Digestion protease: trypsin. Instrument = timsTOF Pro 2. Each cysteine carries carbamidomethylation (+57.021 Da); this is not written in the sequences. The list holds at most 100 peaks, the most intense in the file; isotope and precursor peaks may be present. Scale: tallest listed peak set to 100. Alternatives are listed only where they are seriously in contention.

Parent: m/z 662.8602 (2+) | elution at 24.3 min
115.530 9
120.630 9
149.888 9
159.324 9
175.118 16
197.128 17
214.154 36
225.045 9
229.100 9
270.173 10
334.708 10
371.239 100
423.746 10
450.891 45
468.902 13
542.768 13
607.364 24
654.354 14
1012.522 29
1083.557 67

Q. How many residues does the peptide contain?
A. It contains 11 residues.

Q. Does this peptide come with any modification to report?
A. Modifications to report: none.

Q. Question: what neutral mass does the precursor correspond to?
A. 1323.706 Da, where the mass equals 2 times (m/z − 1.00728).

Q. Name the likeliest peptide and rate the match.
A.
1. QLANYQHVPVR (almost certain)

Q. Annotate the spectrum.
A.
mz,ion
175.118,y1+
197.128,VP internal
214.154,a2+
371.239,y3+
607.364,y5+
1012.522,y8+
1083.557,y9+

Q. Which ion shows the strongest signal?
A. m/z 371.239 is y3+: the last 3 residues (PVR), charge 1+.